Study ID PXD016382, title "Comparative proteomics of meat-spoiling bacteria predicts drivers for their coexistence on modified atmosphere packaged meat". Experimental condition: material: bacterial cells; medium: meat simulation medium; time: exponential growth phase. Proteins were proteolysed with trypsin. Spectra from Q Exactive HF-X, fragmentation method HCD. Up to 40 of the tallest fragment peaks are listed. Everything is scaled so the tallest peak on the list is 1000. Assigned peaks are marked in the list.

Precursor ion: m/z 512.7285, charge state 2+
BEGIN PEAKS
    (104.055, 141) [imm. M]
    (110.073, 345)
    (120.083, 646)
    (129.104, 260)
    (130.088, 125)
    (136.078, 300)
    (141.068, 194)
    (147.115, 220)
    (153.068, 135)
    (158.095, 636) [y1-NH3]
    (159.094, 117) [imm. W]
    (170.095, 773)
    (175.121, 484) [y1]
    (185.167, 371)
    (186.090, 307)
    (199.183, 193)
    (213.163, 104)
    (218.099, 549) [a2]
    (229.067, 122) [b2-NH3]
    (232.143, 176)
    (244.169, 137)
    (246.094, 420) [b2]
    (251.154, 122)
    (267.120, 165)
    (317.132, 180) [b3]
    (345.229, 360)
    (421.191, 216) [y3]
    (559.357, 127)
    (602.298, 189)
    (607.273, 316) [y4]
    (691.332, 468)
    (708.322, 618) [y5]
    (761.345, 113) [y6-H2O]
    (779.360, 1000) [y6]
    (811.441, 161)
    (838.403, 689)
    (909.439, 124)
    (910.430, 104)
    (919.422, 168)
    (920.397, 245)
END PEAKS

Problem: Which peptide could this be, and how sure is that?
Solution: NMATWMDR
Certainty: very strong
Lower-ranked matches: none found

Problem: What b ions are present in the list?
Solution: b2 and b3.

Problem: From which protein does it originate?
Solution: Hydrolase (CKN69_07760, A0A7Z8D002, Carnobacterium divergens), residues 302 to 309.

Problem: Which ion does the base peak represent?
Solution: m/z 779.360 is assigned as y6, that is, the last 6 residues (ATWMDR), charge 1+.